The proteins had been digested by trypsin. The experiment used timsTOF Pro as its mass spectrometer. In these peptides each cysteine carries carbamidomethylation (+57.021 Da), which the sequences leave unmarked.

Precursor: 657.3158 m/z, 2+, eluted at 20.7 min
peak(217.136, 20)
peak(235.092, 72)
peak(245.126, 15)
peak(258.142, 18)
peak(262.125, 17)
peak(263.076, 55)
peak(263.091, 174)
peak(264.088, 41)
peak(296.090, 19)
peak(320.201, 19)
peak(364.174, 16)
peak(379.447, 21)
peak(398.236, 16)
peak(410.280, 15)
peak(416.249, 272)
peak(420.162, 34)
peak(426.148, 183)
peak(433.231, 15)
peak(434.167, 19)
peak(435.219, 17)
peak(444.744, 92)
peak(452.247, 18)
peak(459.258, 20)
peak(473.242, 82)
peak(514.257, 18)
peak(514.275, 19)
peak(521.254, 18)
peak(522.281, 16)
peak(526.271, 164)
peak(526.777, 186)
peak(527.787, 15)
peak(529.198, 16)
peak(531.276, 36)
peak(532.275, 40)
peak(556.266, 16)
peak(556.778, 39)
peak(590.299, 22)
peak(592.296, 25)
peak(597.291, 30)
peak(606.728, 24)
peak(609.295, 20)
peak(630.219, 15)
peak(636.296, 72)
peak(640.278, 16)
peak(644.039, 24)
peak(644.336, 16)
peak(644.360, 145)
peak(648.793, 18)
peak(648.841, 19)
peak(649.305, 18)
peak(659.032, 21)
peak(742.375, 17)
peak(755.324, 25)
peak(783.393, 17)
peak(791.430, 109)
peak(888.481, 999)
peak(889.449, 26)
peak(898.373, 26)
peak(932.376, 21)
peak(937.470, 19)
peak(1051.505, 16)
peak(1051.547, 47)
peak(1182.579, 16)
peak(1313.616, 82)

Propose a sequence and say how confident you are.
MMYPFLDPATK
Conf.: 0.99

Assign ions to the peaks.
a(2) = 235.092; int PF = 245.126; b(2) = 263.091; y(4)-H2O = 398.236; y(4) = 416.249; b(3) = 426.148; y(8)^2 = 444.744; y(5)-NH3 = 514.257; y(9)^2 = 526.271; y(9)^2 13C = 526.777; y(5) = 531.276; y(6) = 644.360; p-NH3^2 = 648.793; y(7) = 791.430; y(8) = 888.481; b(7) = 898.373; y(9) = 1051.547; y(10) = 1182.579; p = 1313.616

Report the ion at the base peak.
m/z 888.481 is y(8): the last 8 residues (PFLDPATK), charge 1+.

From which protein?
Phosphatidylinositol transfer protein PDR17 (PDR17, P53844), residues 257 to 267.

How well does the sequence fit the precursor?
The theoretical m/z is 657.3171, which gives an error of -1.9 ppm.